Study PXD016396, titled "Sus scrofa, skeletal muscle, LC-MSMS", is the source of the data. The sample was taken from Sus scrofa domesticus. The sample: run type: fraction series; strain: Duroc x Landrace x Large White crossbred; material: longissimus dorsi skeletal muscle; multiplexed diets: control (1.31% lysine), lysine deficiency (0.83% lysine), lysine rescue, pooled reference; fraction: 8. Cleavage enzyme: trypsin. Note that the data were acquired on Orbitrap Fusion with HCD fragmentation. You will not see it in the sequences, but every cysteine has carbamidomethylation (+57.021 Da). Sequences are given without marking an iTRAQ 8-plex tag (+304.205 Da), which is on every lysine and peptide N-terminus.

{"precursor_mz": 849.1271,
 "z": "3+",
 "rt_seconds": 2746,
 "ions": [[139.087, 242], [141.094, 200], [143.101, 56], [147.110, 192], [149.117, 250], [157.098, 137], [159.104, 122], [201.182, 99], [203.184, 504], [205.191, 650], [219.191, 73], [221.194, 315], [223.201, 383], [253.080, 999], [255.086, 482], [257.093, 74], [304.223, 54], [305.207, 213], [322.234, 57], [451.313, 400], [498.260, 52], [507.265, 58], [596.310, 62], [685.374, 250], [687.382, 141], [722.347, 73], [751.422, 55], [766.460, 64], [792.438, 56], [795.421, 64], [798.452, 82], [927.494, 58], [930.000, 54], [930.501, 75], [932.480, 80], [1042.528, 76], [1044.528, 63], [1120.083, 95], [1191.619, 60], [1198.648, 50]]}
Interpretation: LHQDQSPVGGLTAEDIEK
Probability: 50%
Alternatives: M[Oxidation]VISPQHHLPAAAAPARCAAR, 10%
Different peptides fit this precursor.
Peaks accounted for (best match): 451.31 [y1], 498.26 [b6-H2O^2], 507.27 [b6^2], 798.45 [b4], 1191.62 [b8-H2O]